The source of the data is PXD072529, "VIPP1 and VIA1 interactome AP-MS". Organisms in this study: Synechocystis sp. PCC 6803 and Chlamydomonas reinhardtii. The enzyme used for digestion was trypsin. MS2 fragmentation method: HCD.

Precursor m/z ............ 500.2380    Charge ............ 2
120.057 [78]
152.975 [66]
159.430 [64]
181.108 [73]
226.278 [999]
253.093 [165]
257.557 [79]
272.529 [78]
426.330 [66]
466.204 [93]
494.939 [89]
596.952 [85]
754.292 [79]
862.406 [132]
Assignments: 862.406 y(8); 253.093 b(2) +HD; 466.204 b(5) +AAA; 754.292 b(7) +QC(+57.02)
Assignment: HDAAAQC(+57.02)VK (0.99)
Chemical formula: C40H66N14O14S
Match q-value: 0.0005
Neutral mass: 998.461 Da
Residues the ladder does not order: Q6-C7, V8-K9